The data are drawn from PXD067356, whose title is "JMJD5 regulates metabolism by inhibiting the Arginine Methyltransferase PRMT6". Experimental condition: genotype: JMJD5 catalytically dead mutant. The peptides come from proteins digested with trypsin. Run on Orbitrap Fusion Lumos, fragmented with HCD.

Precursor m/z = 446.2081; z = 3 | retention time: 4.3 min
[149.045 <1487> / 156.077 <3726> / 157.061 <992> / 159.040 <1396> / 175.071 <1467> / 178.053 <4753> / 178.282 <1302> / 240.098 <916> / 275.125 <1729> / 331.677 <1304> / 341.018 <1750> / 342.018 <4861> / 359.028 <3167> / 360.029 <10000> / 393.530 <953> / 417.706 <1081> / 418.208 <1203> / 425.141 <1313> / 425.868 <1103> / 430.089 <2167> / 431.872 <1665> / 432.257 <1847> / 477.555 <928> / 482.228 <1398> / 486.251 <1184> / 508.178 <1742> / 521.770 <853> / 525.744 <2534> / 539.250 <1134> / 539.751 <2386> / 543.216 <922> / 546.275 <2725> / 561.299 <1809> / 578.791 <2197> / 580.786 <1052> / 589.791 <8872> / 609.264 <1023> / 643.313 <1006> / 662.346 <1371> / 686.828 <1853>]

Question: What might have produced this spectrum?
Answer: [+43.0058]-DSSRGETEERK (0.85)

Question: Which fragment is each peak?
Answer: 589.791: y10²⁺ | 546.275: y9²⁺ | 432.257: y3 | 561.299: y4 | 159.040: b1 | 662.346: y5 | 331.677: y5²⁺ | 580.786: y10-H2O²⁺ | 393.530: y10³⁺